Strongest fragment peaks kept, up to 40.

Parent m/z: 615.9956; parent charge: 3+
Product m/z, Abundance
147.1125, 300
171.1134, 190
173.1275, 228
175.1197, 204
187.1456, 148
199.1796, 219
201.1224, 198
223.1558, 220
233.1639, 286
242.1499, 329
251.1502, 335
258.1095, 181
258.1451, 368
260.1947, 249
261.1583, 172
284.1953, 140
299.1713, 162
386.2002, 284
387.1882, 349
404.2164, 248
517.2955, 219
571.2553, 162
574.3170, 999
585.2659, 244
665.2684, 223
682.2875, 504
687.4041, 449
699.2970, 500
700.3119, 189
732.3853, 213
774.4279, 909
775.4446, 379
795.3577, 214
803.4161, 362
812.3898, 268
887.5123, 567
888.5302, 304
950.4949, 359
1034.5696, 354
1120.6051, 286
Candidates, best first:
- IQDNNNLFLSLGLQEK (0.99)
Monoisotopic mass: 1844.9632 Da | Share of listed intensity explained: 69% | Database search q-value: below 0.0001 | Taxon: Homo sapiens
Annotated peaks:
147.1125	y1+
171.1134	internal LG
173.1275	internal LS-CO
201.1224	internal LS
233.1639	internal LF-CO
242.1499	b2+
258.1095	internal QE
258.1451	y2-H2O+
261.1583	internal LF
284.1953	internal LGL
299.1713	internal GLQ
386.2002	y3-H2O+
387.1882	y3-NH3+
404.2164	y3+
517.2955	y4+
574.3170	y5+
585.2659	b5+
682.2875	b6-NH3+
687.4041	y6+
699.2970	b6+
774.4279	y7+
795.3577	b7-NH3+
812.3898	b7+
887.5123	y8+
1034.5696	y9+

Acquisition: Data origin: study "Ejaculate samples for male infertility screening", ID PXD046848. The biological source of the sample is Homo sapiens. Digest: trypsin. Recorded on Q Exactive HF.